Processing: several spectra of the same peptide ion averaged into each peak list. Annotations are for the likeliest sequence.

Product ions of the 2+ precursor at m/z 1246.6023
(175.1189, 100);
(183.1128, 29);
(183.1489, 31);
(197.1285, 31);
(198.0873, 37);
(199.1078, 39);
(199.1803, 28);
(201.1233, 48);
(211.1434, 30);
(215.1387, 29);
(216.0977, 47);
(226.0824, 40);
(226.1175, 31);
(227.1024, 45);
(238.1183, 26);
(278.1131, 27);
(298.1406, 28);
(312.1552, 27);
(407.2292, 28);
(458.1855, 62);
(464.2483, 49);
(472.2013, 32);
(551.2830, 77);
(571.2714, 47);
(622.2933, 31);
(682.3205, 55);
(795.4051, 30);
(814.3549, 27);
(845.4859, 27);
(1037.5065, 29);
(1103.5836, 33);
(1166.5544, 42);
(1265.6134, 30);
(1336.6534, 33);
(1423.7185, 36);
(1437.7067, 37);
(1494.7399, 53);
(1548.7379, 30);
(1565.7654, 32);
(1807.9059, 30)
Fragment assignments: 407.2292 [y3 +PYK], 464.2483 [y4 +G], 551.2830 [y5 +S], 682.3205 [y6 +M], 795.4051 [y7 +L], 1037.5065 [y9 +NQ], 1166.5544 [y10 +E], 1265.6134 [y11 +V], 1336.6534 [y12 +A], 1437.7067 [y13 +T], 1565.7654 [y14 +Q], 1807.9059 [y16 +EI], 458.1855 [b4], 571.2714 [b5 +I], 814.3549 [b7 +NE], 1548.7379 [y14-NH3], 226.0824 [b2-H2O], 216.0977 [a2], 472.2013 [int(DINE)]
Suggested sequence: N[Deamidated]QVDINEIQTAVENQLMSGPYK
Estimated confidence: fairly high, 95%
Not ruled out: none
PTMs: deamidation on N1; From protein: Anaerobic ribonucleoside-triphosphate reductase (nrdD, P28903); Residues: 54-75; Organism: Escherichia coli; Residues the ladder does not order: N1-D4, N14-Q15, P20-K22

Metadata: The sample was obtained from Escherichia coli. Spectra were acquired by HCD fragmentation.